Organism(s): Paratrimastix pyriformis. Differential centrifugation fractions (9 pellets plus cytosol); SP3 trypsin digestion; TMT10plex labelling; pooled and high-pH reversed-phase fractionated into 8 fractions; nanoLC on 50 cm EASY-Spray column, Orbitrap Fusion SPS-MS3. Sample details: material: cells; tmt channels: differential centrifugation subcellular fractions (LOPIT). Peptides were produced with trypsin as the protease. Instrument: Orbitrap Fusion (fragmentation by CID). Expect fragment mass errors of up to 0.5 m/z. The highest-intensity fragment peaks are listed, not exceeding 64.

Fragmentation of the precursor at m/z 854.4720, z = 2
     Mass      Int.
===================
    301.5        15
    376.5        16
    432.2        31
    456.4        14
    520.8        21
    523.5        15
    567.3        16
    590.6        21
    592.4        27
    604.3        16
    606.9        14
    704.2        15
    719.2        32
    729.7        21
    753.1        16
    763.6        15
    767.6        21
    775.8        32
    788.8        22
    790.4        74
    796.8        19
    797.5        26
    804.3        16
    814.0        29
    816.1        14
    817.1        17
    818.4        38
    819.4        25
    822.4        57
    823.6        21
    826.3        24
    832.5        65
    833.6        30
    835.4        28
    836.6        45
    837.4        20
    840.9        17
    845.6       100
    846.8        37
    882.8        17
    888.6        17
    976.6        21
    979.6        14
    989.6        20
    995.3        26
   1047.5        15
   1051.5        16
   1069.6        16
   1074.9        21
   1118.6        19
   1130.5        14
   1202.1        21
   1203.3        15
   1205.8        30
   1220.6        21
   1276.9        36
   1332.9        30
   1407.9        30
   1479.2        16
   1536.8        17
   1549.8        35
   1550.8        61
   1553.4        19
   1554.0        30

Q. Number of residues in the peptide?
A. It has 11 residues.

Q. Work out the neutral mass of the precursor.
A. Neutral mass = 2 × (m/z − 1.00728) = 1706.929 Da.

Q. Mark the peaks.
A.
- 301.5: b1
- 376.5: y1
- 432.2: b2
- 590.6: y3
- 604.3: b4
- 845.6: parent-H2O(2+)
- 976.6: y6
- 989.6: b7
- 1118.6: b8
- 1205.8: y8
- 1276.9: y9
- 1332.9: b10
- 1407.9: y10

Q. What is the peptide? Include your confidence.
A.
1) (tmt)-AMATQQEELTK(tmt), probability 99%

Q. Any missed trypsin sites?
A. Missed cleavages: none.